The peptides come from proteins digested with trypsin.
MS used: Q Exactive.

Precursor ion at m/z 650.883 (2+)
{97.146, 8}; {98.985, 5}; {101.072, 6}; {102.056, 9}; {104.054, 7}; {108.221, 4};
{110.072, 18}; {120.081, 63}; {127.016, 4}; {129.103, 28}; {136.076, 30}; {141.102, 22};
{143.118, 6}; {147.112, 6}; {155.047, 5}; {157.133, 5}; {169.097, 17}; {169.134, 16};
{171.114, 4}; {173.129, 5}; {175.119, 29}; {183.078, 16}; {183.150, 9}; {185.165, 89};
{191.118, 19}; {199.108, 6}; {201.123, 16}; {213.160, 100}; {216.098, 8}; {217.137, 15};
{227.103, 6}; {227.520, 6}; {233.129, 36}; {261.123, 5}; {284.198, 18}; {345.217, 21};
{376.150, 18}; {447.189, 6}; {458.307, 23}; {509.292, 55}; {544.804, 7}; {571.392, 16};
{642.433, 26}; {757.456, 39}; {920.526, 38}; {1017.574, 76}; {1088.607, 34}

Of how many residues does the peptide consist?
A total of 12 residues.

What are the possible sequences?
LVAPYDALIVAR (confident)

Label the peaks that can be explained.
immonium Y at 136.076; internal-AP-CO at 141.102; internal-VA-CO at 143.118; internal-AP at 169.097; internal-VA at 171.114; y1 at 175.119; a2 at 185.165; b2 at 213.160; internal-PY-CO at 233.129; internal-PY at 261.123; b3 at 284.198; internal-PYD at 376.150; internal-APYD at 447.189; y4 at 458.307; y9++ at 509.292; y10++ at 544.804; y5 at 571.392; y6 at 642.433; y7 at 757.456; y8 at 920.526; y9 at 1017.574; y10 at 1088.607

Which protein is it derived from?
Efflux transporter, RND family, MFP subunit (Pden_3301, A1B785), residues 192 to 203.

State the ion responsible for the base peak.
Assignment for m/z 213.160: b2, i.e. the first 2 residues (LV), charge 1+.

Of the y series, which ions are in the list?
y1, y4, y5, y6, y7, y8, y9 and y10.